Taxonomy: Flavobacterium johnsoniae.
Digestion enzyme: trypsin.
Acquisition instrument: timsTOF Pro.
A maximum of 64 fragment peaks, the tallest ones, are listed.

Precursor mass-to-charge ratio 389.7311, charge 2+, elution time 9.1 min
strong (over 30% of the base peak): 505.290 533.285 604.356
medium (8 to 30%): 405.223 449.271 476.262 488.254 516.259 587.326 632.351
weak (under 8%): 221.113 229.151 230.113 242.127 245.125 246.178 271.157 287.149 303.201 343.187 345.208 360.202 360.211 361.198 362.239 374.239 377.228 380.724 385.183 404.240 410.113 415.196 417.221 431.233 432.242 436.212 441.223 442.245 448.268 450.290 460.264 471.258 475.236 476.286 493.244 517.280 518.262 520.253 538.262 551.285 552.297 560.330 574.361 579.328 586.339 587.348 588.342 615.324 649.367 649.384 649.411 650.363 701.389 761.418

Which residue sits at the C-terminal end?
Lysine (K)

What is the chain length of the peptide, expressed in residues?
The peptide has 7 residues.

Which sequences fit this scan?
RFTAGVK 0.85

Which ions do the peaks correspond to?
246.18	y(2) +VK
303.20	y(3) +G
374.24	y(4) +A
405.22	b(3) +RFT
476.26	b(4) +A
533.29	b(5) +G
632.35	b(6) +V
229.15	y(2)-17
604.36	y(6)-18
287.15	b(2)-17
516.26	b(5)-17
615.32	b(6)-17
377.23	a(3)
448.27	a(4)
505.29	a(5)
380.72	precursor-18^2
230.11	int. TAG

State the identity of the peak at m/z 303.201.
Peak m/z 303.201 -> y(3): the last 3 residues (GVK), charge 1+.

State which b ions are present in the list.
b3, b4, b5 and b6.